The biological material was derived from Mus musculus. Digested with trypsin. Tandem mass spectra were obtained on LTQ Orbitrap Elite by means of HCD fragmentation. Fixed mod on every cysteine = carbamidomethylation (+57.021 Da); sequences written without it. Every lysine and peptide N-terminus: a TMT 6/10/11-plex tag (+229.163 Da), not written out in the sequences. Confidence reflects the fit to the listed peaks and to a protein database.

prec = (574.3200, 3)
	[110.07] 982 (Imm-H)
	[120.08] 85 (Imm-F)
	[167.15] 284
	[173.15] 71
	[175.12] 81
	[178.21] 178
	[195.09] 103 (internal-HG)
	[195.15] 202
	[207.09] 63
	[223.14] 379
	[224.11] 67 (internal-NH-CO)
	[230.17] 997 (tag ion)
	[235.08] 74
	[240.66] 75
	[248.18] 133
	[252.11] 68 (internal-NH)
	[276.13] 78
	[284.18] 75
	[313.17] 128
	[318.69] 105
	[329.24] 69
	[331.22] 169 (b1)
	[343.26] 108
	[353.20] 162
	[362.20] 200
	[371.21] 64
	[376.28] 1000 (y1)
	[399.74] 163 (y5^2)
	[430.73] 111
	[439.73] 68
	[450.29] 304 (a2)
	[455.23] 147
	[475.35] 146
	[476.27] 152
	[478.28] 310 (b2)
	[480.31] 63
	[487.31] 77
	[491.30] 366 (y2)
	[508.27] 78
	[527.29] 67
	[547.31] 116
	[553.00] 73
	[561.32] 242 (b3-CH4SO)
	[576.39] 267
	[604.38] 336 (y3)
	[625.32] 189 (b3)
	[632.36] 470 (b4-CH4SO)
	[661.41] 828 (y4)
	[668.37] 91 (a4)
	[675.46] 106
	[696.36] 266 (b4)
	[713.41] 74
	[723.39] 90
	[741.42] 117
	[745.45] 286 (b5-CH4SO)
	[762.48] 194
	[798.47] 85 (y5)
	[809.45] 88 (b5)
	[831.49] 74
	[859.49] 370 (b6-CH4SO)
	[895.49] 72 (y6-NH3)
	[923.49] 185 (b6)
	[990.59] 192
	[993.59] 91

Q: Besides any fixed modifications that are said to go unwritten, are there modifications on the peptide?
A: Yes, record oxidation on M3.

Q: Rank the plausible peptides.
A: TFM(ox)ALNHGLDK
ID confidence: high, 99%

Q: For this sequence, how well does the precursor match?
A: The expected m/z is 574.3201, making the error -0.1 ppm.

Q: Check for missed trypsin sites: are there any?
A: There are none.

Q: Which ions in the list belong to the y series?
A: y1, y2, y3, y4 and y5.